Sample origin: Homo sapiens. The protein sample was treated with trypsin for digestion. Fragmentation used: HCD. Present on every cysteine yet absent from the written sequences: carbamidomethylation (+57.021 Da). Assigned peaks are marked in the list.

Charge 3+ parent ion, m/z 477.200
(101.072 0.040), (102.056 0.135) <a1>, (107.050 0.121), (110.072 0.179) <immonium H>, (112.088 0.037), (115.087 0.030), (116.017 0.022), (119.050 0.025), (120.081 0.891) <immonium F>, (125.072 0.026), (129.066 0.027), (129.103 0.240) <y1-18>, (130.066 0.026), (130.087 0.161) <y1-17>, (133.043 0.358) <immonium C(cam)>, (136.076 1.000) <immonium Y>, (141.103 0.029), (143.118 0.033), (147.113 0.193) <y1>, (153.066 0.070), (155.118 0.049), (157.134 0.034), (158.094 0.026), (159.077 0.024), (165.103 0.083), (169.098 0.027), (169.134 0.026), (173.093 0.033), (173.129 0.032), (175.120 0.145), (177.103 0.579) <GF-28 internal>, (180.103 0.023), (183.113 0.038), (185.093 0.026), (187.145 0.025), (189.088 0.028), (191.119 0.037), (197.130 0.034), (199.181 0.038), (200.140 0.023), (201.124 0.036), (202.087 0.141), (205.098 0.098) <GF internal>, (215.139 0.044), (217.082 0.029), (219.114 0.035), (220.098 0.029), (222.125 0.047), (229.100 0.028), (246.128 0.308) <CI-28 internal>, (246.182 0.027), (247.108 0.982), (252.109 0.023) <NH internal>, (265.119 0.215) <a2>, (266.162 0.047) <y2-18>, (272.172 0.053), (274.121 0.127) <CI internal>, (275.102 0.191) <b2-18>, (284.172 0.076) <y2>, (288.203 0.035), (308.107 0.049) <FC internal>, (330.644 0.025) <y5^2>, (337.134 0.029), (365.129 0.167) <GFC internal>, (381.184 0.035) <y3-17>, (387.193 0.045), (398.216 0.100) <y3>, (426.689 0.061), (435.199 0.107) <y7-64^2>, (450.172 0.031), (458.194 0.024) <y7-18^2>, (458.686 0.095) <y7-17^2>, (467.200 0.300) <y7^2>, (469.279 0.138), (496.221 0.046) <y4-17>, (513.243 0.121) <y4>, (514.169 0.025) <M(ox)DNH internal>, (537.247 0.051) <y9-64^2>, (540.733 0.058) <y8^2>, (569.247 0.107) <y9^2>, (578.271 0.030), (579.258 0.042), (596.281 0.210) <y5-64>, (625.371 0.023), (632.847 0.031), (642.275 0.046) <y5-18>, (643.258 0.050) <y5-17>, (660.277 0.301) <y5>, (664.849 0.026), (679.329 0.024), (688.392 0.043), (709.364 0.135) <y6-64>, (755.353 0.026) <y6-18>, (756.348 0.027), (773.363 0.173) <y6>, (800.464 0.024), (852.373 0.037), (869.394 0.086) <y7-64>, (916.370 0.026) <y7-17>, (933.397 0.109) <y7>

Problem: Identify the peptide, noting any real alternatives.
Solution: EYGFCIM(ox)DNHK
Confidence: 0.99
Close rivals: nothing close

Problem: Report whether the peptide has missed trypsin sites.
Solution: Missed sites: 0.

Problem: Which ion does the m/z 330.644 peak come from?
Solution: The signal at m/z 330.644 corresponds to y5^2, namely the last 5 residues (MDNHK), charge 2+.

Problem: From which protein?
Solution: DNA topoisomerase 1 (TOP1, P11387), residues 337 to 347.

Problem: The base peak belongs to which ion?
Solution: The peak at m/z 136.076 is assigned to immonium Y, which represents the immonium ion of tyrosine.